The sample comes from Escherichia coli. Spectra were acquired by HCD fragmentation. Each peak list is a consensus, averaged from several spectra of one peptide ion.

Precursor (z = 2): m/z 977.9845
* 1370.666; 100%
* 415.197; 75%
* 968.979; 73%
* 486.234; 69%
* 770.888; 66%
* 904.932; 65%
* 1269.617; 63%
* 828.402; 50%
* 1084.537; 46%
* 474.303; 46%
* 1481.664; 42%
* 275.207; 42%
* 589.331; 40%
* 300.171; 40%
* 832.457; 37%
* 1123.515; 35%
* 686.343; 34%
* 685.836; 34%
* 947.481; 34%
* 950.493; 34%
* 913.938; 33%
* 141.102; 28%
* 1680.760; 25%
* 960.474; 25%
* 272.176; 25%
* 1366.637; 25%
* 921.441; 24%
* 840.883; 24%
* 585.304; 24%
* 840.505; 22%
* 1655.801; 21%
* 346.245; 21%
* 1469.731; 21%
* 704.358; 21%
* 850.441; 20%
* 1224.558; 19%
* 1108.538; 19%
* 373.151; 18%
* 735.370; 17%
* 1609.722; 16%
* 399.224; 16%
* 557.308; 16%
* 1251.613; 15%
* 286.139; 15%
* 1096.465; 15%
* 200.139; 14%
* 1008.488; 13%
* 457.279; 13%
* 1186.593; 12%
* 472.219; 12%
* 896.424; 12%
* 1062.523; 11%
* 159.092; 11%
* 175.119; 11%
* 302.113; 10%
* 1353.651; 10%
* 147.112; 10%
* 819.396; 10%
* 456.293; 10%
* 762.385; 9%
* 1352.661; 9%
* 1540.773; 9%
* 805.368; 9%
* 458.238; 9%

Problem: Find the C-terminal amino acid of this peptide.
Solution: That is lysine (K).

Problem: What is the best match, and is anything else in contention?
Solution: LWDAVTGQHDKDDQAKK, 99%

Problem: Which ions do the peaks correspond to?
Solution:
1370.666	y12
415.197	b3
968.979	precursor-H2O++
486.234	b4
770.888	y14++
904.932	b16++
1269.617	y11
828.402	y15++
1084.537	y9
474.303	y4
1481.664	b13
275.207	y2
589.331	y5
300.171	b2
832.457	y7
1123.515	b10
686.343	y12++ M+1
685.836	y12++
947.481	y8
1680.760	b15
272.176	a2
1366.637	b12
921.441	y16++
840.883	b15++
585.304	b5
1655.801	y15
346.245	y3
1469.731	y13
704.358	y6
373.151	internal-WDA
735.370	y13++
1609.722	b14
557.308	a5
1251.613	b11
286.139	internal-DAV
200.139	internal-AK
1008.488	b9
457.279	y4-NH3
472.219	internal-WDAV
896.424	b16-NH3++
159.092	immonium W
302.113	internal-WD
1353.651	y12-NH3
147.112	y1
819.396	y15-H2O++
456.293	y4-H2O
1352.661	y12-H2O
1540.773	y14
805.368	b14++
458.238	a4

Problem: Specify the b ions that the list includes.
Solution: b2, b3, b4, b5, b9, b10, b11, b12, b13, b14, b15 and b16.

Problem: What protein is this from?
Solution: Potassium binding protein Kbp (kbp, P0ADE6), residues 14 to 30.

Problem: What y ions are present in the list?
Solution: y1, y2, y3, y4, y5, y6, y7, y8, y9, y11, y12, y13, y14, y15 and y16.

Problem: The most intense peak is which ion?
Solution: The peak at m/z 1370.666 is the ion y12, which here means the last 12 residues (TGQHDKDDQAKK), charge 1+.